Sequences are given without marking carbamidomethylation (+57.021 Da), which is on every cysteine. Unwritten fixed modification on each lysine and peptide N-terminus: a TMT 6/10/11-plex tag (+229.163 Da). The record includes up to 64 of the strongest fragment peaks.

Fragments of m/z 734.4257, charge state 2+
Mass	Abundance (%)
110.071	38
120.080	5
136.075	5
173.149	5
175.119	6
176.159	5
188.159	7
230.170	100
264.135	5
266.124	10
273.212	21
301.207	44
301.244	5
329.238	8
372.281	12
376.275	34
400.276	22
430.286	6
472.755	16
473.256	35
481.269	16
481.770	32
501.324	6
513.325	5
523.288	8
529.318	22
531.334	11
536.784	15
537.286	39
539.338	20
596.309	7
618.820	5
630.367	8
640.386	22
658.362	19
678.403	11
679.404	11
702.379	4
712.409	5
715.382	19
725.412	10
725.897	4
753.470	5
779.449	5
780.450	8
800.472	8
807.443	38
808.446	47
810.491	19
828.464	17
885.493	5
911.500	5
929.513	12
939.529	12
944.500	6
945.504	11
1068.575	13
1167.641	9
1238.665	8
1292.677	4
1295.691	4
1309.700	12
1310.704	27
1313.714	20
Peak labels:
y1 376.28
y2 539.34
y3 640.39
y4 753.47
y5 810.49
y6 939.53
y7 1068.58
y8 1167.64
b1 301.21
b2 400.28
b3 529.32
b4 658.36
b5 715.38
b6 828.46
b7 929.51
b7-H2O 911.50
a1 273.21
a2 372.28
a3 501.32
a4 630.37
a6 800.47
Imm-Y 136.08
whole tag 230.17
Call: AVEEGLTYK - 99%
Mods: only the fixed ones; Calculated mass: 1466.8386 Da; Mass error: -1.2 ppm; Explained intensity: 46%; Bonds covered: 8 of 8; Measured neutral mass: 1466.837 Da; Residues whose order the peaks leave open: none

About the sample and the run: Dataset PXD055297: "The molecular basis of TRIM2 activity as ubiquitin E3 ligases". Organisms in this study: Homo sapiens and Mus musculus. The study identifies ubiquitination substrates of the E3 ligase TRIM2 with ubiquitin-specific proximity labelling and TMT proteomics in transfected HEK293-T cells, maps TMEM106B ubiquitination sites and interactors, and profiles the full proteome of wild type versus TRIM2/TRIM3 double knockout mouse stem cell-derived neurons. For digestion, trypsin was used. For these spectra the fragmentation method was HCD.